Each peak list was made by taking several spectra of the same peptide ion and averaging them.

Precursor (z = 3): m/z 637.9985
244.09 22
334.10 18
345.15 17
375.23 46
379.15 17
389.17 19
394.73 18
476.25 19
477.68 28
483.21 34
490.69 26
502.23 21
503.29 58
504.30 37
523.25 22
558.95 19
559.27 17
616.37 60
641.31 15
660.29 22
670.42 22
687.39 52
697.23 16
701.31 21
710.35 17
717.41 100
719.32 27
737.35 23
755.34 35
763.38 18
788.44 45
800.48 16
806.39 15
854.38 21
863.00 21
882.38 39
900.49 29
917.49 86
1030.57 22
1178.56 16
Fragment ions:
375.23	y3
503.29	y4
616.37	y5
717.41	y6
788.44	y7
394.73	y7^2+
917.49	y8
1030.57	y9
476.25	b4
719.32	b6
882.38	b7
900.49	y8-NH3
710.35	y12-NH3^2+
345.15	b3-H2O
701.31	b6-H2O
854.38	a7
244.09	int QD
504.30	y4 isotope
Best match: SQFLQDYIEATLQSIR
P(correct): 99%
Modifications: none
Theoretical neutral mass: 1910.9738 Da
Explained intensity: 58%

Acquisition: The sample analysed here came from Zea mays. Which fragmentation method? CID.